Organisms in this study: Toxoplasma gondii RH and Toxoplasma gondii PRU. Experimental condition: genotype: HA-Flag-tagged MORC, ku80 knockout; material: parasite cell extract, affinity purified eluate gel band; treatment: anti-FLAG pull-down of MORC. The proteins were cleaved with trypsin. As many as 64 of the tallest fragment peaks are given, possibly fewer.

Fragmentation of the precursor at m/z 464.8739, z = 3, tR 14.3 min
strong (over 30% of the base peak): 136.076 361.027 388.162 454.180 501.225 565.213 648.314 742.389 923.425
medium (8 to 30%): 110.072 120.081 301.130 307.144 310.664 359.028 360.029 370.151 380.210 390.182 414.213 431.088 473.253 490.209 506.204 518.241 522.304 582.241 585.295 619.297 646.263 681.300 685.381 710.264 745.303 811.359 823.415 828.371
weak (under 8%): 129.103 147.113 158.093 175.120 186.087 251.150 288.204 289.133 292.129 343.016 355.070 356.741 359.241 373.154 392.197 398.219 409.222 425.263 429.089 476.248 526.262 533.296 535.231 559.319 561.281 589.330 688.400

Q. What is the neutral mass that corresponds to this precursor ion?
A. By the relation M = (m/z − 1.00728) × 3, M is 1391.600 Da.

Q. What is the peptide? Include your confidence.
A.
* SYHIFYQM(ox)C(cam)K: high, 99%

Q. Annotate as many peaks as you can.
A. 147.11: y1+, 307.14: y2+, 454.18: y3+, 582.24: y4+, 745.30: y5+, 373.15: y5++, 388.16: b3+, 648.31: b5+, 129.10: y1-H2O+, 289.13: y2-H2O+, 390.18: y3-CH4SO+, 518.24: y4-CH4SO+, 565.21: y4-NH3+, 681.30: y5-CH4SO+, 828.37: y6-CH4SO+, 370.15: b3-H2O+, 535.23: b8-NH3++, 398.22: int(HIF), 414.21: int(YHI), 561.28: int(YHIF), 110.07: imm. H, 120.08: imm. F, 136.08: imm. Y

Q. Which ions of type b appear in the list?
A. b3 and b5.

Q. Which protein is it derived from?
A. Myosin-A (O00934, Toxoplasma gondii), residues 288 to 297.

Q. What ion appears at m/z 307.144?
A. It is y2+ at m/z 307.144: the last 2 residues (CK), charge 1+.

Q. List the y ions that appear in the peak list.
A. y1, y2, y3, y4 and y5.